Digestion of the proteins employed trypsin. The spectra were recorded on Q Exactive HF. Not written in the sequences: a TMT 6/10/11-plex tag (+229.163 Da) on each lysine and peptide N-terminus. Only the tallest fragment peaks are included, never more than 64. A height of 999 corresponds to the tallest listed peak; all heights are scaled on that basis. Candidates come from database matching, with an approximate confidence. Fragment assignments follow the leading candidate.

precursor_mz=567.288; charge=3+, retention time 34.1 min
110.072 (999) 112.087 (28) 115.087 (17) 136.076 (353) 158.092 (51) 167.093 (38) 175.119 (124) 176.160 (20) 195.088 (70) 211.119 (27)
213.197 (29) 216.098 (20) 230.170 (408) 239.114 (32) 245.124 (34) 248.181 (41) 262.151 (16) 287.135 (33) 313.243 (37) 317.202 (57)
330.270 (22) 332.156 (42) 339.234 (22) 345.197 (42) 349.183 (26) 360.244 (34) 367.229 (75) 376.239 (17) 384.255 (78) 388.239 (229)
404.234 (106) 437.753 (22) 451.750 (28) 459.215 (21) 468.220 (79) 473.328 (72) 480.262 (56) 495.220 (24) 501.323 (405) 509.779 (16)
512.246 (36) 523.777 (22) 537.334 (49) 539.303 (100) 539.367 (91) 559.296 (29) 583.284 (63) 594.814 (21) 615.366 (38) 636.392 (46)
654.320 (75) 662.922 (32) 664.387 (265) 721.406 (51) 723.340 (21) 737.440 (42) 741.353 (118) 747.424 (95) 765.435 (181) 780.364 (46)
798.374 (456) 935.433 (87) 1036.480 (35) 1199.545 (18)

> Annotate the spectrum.
110.072 -> immonium H | 112.087 -> immonium R-NH3 | 136.076 -> immonium Y | 158.092 -> y1-NH3 | 167.093 -> int. HG-CO | 175.119 -> y1 | 195.088 -> int. HG | 211.119 -> int. TH-CO | 216.098 -> int. GSA | 230.170 -> cleaved tag | 239.114 -> int. TH | 245.124 -> y2-NH3 | 262.151 -> y2 | 287.135 -> int. GSAA | 317.202 -> b1 | 332.156 -> y3-NH3 | 349.183 -> y3 | 360.244 -> a2 | 388.239 -> b2 | 451.750 -> b6 2+ | 459.215 -> y9-H2O 2+ | 468.220 -> y9 2+ | 473.328 -> a3 | 480.262 -> b7 2+ | 495.220 -> y4-NH3 | 501.323 -> b3 | 512.246 -> y4 | 523.777 -> b8 2+ | 559.296 -> b9 2+ | 583.284 -> y5 | 594.814 -> b10 2+ | 636.392 -> a4 | 654.320 -> y6 | 664.387 -> b4 | 723.340 -> y7-H2O | 737.440 -> a5 | 741.353 -> y7 | 747.424 -> b5-H2O | 765.435 -> b5 | 780.364 -> y8-H2O | 798.374 -> y8 | 935.433 -> y9 | 1036.480 -> y10 | 1199.545 -> y11

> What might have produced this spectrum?
SAIYTHGSAAYSSR
Probability correct: 99%
Next best: none